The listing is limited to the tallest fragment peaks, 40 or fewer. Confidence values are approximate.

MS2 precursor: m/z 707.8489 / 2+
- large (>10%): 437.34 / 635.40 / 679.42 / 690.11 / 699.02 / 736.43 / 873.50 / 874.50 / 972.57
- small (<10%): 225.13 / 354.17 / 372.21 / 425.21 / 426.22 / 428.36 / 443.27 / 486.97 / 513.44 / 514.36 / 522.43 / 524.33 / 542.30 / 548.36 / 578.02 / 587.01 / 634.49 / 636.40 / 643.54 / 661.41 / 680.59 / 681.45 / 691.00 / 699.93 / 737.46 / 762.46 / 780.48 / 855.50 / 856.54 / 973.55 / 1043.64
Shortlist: {"ELEAVHTSGSASAR": 0.99}
Mods: none
Formula: C57H95N19O23
Calculated monoisotopic mass: 1413.6848 Da
Bond coverage: 8 of 13
Protein match: Mitochondrial ribosomal protein S18 (Tb10.6k15.3900, Q38AS2)
Residues: 224-237
Precursor neutral mass: 1413.683 Da
Order not shown by the fragments: G9-R14
Peak identities: 225.13 is b2-H2O; 354.17 is b3-H2O; 372.21 is b3; 425.21 is b4-H2O; 428.36 is y9-H2O++; 437.34 is y9++; 443.27 is b4; 486.97 is y10++; 522.43 is y11++; 524.33 is b5-H2O; 542.30 is b5; 548.36 is y6; 587.01 is y12++; 635.40 is y7; 636.40 is y7 iso1; 643.54 is y13++; 661.41 is b6-H2O; 679.42 is b6; 680.59 is b6 iso1; 699.02 is precursor-H2O++; 736.43 is y8; 737.46 is y8 iso1; 762.46 is b7-H2O; 780.48 is b7; 855.50 is y9-H2O; 873.50 is y9; 874.50 is y9 iso1; 972.57 is y10; 973.55 is y10 iso1; 1043.64 is y11

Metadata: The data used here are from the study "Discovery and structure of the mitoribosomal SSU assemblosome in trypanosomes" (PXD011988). This sample is of Trypanosoma brucei brucei TREU927 origin. Sample details: strain: TREU927; material: affinity-purified mitoribosomal small subunit assembly intermediate. The protease used was trypsin. The measurements were made on LTQ Orbitrap Elite. Expect fragment mass errors of up to 0.5 m/z.